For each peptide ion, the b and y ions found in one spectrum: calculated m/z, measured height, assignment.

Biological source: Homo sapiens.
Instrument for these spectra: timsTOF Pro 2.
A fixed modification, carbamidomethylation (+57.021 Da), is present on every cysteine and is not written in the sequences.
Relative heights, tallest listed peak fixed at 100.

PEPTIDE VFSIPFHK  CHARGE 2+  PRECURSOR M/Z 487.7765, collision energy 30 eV
284.172 / 68 y2 | 334.176 / 44 b3 | 431.240 / 21 y3 | 528.293 / 100 y4 | 641.377 / 9 y5 | 728.409 / 64 y6
875.477 / 10 y7

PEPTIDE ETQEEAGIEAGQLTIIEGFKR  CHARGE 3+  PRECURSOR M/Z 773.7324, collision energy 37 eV
359.156 / 61 b3 | 375.219 / 100 y6^2 | 507.304 / 44 y4 | 617.241 / 35 b5 | 631.367 / 44 y11^2 | 636.346 / 11 y5
666.885 / 62 y12^2 | 731.407 / 43 y13^2 | 749.430 / 72 y6 | 816.459 / 67 y15^2 | 851.978 / 26 y16^2 | 858.384 / 22 b8
862.515 / 49 y7 | 963.562 / 47 y8 | 981.021 / 42 y18^2 | 1045.050 / 27 y19^2 | 1076.646 / 55 y9 | 1204.705 / 22 y10
1261.726 / 62 y11 | 1332.763 / 58 y12

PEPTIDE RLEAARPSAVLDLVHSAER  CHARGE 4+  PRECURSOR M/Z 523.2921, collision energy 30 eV
462.231 / 21 y4 | 476.770 / 9 b9^2 | 526.304 / 75 b10^2 | 582.846 / 53 b11^2 | 599.290 / 10 y5 | 640.359 / 100 b12^2
696.902 / 69 b13^2 | 697.410 / 58 b6 | 698.358 / 21 y6 | 811.442 / 54 y7 | 926.469 / 54 y8

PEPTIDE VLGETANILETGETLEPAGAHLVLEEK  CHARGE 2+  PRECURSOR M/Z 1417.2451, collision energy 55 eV
518.282 / 100 y4 | 730.435 / 59 y6 | 911.520 / 29 b9 | 1163.642 / 41 y11 | 1292.684 / 29 y12

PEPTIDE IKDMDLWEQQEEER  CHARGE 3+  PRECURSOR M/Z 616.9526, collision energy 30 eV
304.162 / 11 y2 | 357.213 / 15 b3 | 358.686 / 17 b6^2 | 409.686 / 24 y6^2 | 433.204 / 42 y3 | 451.726 / 12 b7^2
488.254 / 4 b4 | 516.247 / 7 b8^2 | 562.247 / 81 y4 | 567.247 / 18 y8^2 | 603.281 / 24 b5 | 681.302 / 9 y10^2
690.305 / 100 y5 | 716.365 / 53 b6 | 773.348 / 4 b12^2 | 818.364 / 16 y6 | 868.383 / 9 y13^2 | 902.444 / 4 b7
947.406 / 15 y7 | 1031.487 / 24 b8 | 1133.486 / 20 y8 | 1159.545 / 9 b9

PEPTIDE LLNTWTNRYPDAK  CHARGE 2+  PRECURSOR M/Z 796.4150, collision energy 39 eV
333.177 / 15 y3 | 341.218 / 45 b3 | 430.230 / 100 y4 | 442.266 / 61 b4 | 593.293 / 75 y5 | 628.345 / 14 b5
749.394 / 34 y6 | 863.437 / 76 y7 | 964.485 / 58 y8 | 999.537 / 16 b8 | 1150.564 / 44 y9 | 1162.600 / 25 b9
1251.612 / 64 y10 | 1365.655 / 88 y11 | 1374.680 / 12 b11

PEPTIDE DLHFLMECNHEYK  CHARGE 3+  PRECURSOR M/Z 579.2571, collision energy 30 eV
310.176 / 36 y2 | 366.177 / 30 b3 | 439.219 / 28 y3 | 490.201 / 99 y7^2 | 513.246 / 42 b4 | 555.721 / 59 y8^2
576.278 / 68 y4 | 612.263 / 57 y9^2 | 626.330 / 100 b5 | 685.797 / 57 y10^2 | 690.321 / 14 y5 | 754.326 / 36 y11^2
757.370 / 16 b6 | 850.351 / 28 y6 | 886.413 / 84 b7 | 979.394 / 67 y7 | 1046.443 / 28 b8 | 1110.434 / 13 y8
1223.518 / 59 y9

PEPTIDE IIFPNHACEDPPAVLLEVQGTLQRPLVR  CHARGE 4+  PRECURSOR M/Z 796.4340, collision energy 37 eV
227.175 / 32 b2 | 484.324 / 30 y4 | 520.322 / 80 y9^2 | 584.352 / 12 y10^2 | 599.271 / 75 b10^2 | 633.886 / 14 y11^2
647.798 / 41 b11^2 | 696.324 / 12 b12^2 | 698.407 / 53 y12^2 | 722.398 / 12 b6 | 731.843 / 79 b13^2 | 754.949 / 12 y13^2
781.377 / 25 b14^2 | 811.491 / 11 y14^2 | 861.025 / 22 y15^2 | 896.544 / 70 y16^2 | 945.070 / 51 y17^2 | 993.597 / 100 y18^2
1051.110 / 47 y19^2 | 1082.509 / 56 b9 | 1115.631 / 40 y20^2 | 1167.696 / 12 y10 | 1195.647 / 26 y21^2 | 1197.536 / 43 b10
1231.165 / 83 y22^2 | 1299.695 / 42 y23^2 | 1462.678 / 11 b13

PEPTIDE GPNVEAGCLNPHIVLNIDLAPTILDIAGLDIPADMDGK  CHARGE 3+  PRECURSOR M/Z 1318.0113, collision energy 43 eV
450.202 / 69 y4 | 565.229 / 14 y5 | 733.319 / 35 y7 | 927.979 / 73 y18^2 | 961.430 / 30 y9 | 1049.541 / 14 b20^2
1077.554 / 17 y21^2 | 1131.535 / 38 y11 | 1191.117 / 73 y23^2 | 1205.133 / 72 b23^2 | 1359.647 / 76 b13 | 1375.731 / 32 b26^2
1411.250 / 15 b27^2 | 1430.683 / 15 y14 | 1458.716 / 100 b14 | 1610.358 / 15 b31^2

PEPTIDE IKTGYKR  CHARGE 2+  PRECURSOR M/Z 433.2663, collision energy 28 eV
303.214 / 20 y2 | 343.234 / 34 b3 | 523.299 / 28 y4 | 624.346 / 100 y5 | 752.441 / 17 y6